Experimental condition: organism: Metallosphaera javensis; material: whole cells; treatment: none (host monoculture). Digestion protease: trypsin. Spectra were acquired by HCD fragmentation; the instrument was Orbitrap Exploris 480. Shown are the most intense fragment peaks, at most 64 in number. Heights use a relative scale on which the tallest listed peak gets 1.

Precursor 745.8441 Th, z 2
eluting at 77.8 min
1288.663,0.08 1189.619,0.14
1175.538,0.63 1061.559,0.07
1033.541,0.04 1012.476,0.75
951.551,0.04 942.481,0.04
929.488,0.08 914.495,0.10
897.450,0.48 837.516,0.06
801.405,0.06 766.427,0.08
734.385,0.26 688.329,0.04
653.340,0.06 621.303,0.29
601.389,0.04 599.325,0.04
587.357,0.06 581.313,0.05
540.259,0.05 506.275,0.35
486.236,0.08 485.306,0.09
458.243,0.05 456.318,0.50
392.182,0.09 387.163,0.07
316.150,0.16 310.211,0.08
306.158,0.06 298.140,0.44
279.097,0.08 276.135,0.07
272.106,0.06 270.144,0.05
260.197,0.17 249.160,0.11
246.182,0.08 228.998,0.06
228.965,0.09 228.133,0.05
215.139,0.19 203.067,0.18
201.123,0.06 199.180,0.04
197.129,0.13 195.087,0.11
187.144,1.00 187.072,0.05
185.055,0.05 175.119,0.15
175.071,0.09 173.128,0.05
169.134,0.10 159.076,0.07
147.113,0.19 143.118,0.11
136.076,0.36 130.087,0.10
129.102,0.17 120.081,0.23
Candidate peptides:
1) N(+0.98)SLYDYLDSIMR	very high, 98%
PTMs: deamidation on N1 | Formula: C65H99N15O23S | Calculated mass: 1489.6759 Da | Share of listed intensity explained: 47% | Bonds covered: 10 of 11 | Order not shown by the fragments: S9-I10
Fragment matches:
136.076 Y immonium
173.128 SL-CO internal
175.071 a2
175.119 y1
185.055 b2-H2O
201.123 SL internal
203.067 b2
279.097 YD internal
298.140 b3-H2O
306.158 y2
316.150 b3
392.182 LYD internal
506.275 y4
621.303 y5
688.329 y11 2+
734.385 y6
897.450 y7
1012.476 y8
1175.538 y9